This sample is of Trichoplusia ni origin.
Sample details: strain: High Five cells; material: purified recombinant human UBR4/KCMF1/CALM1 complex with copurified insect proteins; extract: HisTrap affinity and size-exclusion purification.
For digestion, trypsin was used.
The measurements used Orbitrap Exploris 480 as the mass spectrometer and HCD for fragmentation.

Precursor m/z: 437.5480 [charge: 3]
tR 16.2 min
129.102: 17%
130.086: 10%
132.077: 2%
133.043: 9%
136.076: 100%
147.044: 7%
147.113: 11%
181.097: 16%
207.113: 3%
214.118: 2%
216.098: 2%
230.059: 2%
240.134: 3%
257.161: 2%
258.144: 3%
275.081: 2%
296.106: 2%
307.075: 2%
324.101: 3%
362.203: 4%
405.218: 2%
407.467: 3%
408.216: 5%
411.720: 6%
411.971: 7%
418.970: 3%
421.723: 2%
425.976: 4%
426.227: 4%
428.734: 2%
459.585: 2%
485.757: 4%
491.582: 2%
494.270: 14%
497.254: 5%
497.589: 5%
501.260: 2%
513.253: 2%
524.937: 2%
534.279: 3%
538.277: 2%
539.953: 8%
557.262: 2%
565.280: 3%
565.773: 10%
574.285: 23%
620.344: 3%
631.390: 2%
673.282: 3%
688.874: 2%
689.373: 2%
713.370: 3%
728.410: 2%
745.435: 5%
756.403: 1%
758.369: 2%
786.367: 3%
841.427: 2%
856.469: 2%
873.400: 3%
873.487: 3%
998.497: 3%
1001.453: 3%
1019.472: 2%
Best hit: YC[Carbamidomethyl]NQNRISQK
Posterior probability: 99%
Close rivals: -
PTMs: carbamidomethylation on C2 | Chemical formula: C53H87N19O18S | Error: +1.9 ppm | Share of listed intensity explained: 63% | Cleavages seen: 7 of 9 | Observed mass: 1309.622 Da
Explained peaks: y1-H2O at 129.10, y1-NH3 at 130.09, imm C(cam) at 133.04, imm Y at 136.08, y1 at 147.11, SQ internal at 216.10, y2-H2O at 257.16, y2-NH3 at 258.14, C[Carbamidomethyl]N internal at 275.08, a2 at 296.11, b2 at 324.10, y3 at 362.20, y7-NH3++ at 428.73, y8-NH3++ at 485.76, y8++ at 494.27, NQNR internal at 513.25, y9-H2O++ at 565.28, y9-NH3++ at 565.77, y9++ at 574.29, y5 at 631.39, y6-NH3 at 728.41, y6 at 745.44, y7-NH3 at 856.47, y7 at 873.49